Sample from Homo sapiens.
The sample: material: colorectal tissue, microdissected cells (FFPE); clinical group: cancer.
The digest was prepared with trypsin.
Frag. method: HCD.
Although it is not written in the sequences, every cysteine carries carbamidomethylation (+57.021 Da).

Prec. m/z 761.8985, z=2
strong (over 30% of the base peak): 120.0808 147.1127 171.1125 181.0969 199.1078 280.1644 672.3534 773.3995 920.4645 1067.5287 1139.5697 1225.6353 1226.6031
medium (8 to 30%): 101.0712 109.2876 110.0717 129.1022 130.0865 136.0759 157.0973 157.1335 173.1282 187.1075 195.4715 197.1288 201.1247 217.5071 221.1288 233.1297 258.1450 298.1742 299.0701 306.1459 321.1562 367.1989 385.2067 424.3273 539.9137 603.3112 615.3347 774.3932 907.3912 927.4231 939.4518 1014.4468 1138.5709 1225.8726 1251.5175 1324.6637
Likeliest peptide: PTVSAFFTGPEELK
Probability correct: 0.90
Other contenders: -
Modifications: none
Elemental formula: C71H107N15O22
Explained intensity: 63%
Taxon: Homo sapiens
Order taken from the database: P1-T2, P10-L13
Peaks accounted for:
y1	147.11
y5	615.33
y6	672.35
y7	773.40
y8	920.46
y9	1067.53
y10	1138.57
y12	1324.66
b2	199.11
b3	298.17
b4	385.21
b6	603.31
y1-18	129.10
y1-17	130.09
b2-18	181.10
b3-18	280.16
b4-18	367.20
a2	171.11
internal-VS	187.11
internal-VSA	258.15
internal-SAF	306.15
imm(F)	120.08